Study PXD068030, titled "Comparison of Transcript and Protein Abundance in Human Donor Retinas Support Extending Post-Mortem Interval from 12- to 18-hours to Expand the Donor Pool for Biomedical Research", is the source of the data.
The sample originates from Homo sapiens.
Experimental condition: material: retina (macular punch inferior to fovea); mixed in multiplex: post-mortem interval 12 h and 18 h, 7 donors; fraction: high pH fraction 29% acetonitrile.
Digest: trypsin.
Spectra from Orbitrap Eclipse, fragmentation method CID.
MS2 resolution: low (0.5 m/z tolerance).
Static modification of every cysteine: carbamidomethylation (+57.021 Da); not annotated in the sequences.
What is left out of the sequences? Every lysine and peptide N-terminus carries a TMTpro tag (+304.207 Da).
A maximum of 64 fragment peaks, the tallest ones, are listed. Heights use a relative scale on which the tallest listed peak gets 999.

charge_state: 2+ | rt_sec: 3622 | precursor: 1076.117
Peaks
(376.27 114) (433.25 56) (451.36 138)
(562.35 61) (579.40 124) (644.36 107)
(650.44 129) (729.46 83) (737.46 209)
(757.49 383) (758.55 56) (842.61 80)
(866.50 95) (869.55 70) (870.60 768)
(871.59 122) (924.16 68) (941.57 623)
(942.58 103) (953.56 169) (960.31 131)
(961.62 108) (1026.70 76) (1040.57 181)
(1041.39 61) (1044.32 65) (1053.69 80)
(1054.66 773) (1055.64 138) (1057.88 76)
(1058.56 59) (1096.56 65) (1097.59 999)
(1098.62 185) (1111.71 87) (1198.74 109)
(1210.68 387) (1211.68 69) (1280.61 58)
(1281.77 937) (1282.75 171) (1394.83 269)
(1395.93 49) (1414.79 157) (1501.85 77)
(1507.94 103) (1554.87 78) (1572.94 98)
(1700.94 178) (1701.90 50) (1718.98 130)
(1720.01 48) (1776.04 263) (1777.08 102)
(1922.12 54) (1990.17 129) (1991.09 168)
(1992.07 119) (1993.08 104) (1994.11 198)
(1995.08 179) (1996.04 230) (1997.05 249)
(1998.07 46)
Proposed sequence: AGPNLIAIGSSESAQK
Estimated probability: 0.99
PTMs: only the fixed ones
Intensity explained: 80%
Cleavages seen: 14 of 15
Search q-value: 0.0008
Protein match: N(G),N(G)-dimethylarginine dimethylaminohydrolase 1 (DDAH1, O94760)
Position in protein: 181-196
Organism: Homo sapiens
Observed mass: 2150.219 Da
Specificity: one end was not made by the enzyme
Fragment annotation: 376.27: b1; 433.25: b2; 451.36: y1; 562.35: y2-NH3; 579.40: y2; 644.36: b4; 650.44: y3; 729.46: a5; 737.46: y4; 757.49: b5; 758.55: b5 13C; 842.61: a6; 866.50: y5; 870.60: b6; 871.59: b6 13C; 941.57: b7; 942.58: b7 13C; 953.56: y6; 1026.70: a8; 1040.57: y7; 1041.39: y7 13C; 1054.66: b8; 1055.64: b8 13C; 1097.59: y8; 1098.62: y8 13C; 1111.71: b9; 1198.74: b10; 1210.68: y9; 1211.68: y9 13C; 1281.77: y10; 1282.75: y10 13C; 1394.83: y11; 1395.93: y11 13C; 1414.79: b12; 1501.85: b13; 1507.94: y12; 1554.87: b14-H2O; 1572.94: b14; 1700.94: b15; 1718.98: y14; 1720.01: y14 13C; 1776.04: y15; 1777.08: y15 13C